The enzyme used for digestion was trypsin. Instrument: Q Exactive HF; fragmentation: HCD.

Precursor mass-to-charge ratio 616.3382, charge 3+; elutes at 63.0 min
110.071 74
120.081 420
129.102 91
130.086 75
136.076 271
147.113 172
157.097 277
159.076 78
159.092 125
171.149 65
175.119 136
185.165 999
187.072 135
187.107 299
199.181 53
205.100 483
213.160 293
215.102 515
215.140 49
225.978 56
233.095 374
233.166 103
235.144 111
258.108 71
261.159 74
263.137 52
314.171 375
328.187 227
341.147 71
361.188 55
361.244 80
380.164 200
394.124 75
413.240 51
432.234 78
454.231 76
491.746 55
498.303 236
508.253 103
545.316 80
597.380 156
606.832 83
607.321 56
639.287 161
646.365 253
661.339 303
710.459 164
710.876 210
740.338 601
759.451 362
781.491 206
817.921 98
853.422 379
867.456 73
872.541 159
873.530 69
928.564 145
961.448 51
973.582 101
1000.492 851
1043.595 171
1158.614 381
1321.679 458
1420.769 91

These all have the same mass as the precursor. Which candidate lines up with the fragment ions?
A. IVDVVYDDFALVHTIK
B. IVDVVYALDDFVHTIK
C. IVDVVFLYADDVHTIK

Answer: A
Per candidate, the matched b and y ions number 17 for A, 13 for B and 12 for C.

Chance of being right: 99%
Peaks accounted for: 110.071 (H immonium) | 120.081 (F immonium) | 129.102 (y1-18) | 130.086 (y1-17) | 136.076 (Y immonium) | 147.113 (y1) | 185.165 (a2) | 187.107 (VD-28 internal) | 213.160 (b2) | 215.102 (VD internal) | 215.140 (TI internal) | 235.144 (VY-28 internal) | 263.137 (VY internal) | 314.171 (VDV internal) | 328.187 (b3) | 361.244 (y3) | 394.124 (YDD internal) | 413.240 (VDVV internal) | 498.303 (y4) | 597.380 (y5) | 661.339 (y11(2+)) | 710.459 (y6) | 710.876 (y12(2+)) | 781.491 (y7) | 817.921 (y14(2+)) | 867.456 (y15(2+)) | 928.564 (y8) | 1043.595 (y9) | 1158.614 (y10) | 1321.679 (y11) | 1420.769 (y12)
Probably mixed in: GEATLLTIWAR, 2+, precursor 615.85. Ions: 175.119 (y1) | 187.072 (b2) | 258.108 (b3) | 432.234 (y3) | 545.316 (y4) | 646.365 (y5) | 759.451 (y6) | 872.541 (y7) | 973.582 (y8)